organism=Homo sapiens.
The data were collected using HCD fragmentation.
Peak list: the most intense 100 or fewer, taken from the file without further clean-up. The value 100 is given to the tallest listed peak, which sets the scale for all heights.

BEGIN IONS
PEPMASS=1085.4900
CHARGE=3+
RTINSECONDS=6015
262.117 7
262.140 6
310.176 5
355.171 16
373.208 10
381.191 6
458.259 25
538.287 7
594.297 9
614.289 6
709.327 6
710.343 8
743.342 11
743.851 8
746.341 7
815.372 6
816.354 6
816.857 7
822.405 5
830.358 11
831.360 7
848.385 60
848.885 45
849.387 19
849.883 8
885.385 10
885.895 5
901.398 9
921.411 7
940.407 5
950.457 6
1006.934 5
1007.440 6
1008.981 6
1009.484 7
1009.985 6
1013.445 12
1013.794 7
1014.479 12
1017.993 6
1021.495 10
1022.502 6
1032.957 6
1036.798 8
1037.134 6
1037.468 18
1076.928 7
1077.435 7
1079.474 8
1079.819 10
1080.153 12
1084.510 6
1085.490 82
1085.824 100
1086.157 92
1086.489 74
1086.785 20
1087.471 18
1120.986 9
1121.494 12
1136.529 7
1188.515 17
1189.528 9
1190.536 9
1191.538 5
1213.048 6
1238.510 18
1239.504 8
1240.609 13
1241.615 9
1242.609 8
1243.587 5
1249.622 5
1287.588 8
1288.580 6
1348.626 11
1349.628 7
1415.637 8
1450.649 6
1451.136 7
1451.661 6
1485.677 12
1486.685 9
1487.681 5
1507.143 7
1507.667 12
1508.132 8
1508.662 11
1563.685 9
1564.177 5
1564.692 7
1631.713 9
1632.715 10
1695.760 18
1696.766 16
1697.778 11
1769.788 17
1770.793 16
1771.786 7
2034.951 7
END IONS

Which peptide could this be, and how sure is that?
1) KLAEEEDLFDSAHPEEGDLDLASESTAHAQ (very strong, 99%)

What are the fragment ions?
[(355.171, "y3"), (614.289, "y6"), (743.342, "y7"), (815.372, "b7"), (830.358, "y8"), (831.360, "y8 13C"), (885.385, "y17 2+"), (901.398, "y9"), (940.407, "b17-H2O 2+"), (1006.934, "b18 2+"), (1007.440, "b18 2+ 13C"), (1014.479, "y10"), (1032.957, "y20 2+"), (1079.474, "p-H2O 3+"), (1085.490, "p 3+"), (1085.824, "p 3+ 13C"), (1086.157, "p 3+ 13C2"), (1086.489, "p 3+ 13C3"), (1120.986, "b20 2+"), (1121.494, "b20 2+ 13C"), (1213.048, "b22 2+"), (1348.626, "b12"), (1349.628, "b12 13C"), (1450.649, "b27 2+"), (1485.677, "b13"), (1486.685, "b13 13C"), (1487.681, "b13 13C2"), (1507.143, "y28 2+"), (1563.685, "y29 2+"), (1564.177, "y29 2+ 13C"), (1769.788, "y17"), (1770.793, "y17 13C"), (1771.786, "y17 13C2")]

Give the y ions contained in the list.
y3, y6, y7, y8, y9, y10, y17, y20, y28 and y29.

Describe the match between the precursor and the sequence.
The calculated m/z is 1085.4918, so the error is -1.6 ppm.